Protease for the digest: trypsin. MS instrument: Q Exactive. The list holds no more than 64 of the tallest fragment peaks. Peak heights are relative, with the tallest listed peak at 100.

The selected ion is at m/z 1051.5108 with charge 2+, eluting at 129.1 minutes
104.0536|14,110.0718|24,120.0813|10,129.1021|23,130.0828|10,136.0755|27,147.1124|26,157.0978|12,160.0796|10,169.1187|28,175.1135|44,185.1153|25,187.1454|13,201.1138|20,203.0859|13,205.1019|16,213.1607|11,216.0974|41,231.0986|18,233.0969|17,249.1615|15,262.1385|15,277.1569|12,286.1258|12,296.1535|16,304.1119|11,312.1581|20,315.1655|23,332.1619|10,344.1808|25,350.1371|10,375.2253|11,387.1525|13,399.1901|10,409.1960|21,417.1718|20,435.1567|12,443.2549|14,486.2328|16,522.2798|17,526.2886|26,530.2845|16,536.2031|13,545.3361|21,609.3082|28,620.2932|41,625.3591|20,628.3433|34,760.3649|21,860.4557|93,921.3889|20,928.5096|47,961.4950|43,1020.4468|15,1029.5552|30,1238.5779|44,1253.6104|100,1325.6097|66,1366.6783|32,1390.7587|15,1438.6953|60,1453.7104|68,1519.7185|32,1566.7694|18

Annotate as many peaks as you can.
147.1124 y1 +K; 262.1385 y2 +D; 375.2253 y3 +L; 545.3361 y5 +GL; 860.4557 y8 +PSM; 961.4950 y9 +T; 1253.6104 y11 +YE; 1366.6783 y12 +I; 1453.7104 y13 +S; 233.0969 b2 +MT; 435.1567 b4 +SD; 536.2031 b5 +T; 129.1021 y1-H2O; 205.1019 a2; 304.1119 internal-TSD; 104.0536 immonium M; 136.0755 immonium Y

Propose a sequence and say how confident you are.
MTSDTLSIYETPSMGLLDK, 90%

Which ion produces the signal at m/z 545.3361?
m/z 545.3361, ion y5, the last 5 residues (GLLDK), charge 1+.

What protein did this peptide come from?
Eukaryotic translation initiation factor 3 subunit B (EIF3B, A0A8V0ZC55), residues 425 to 443.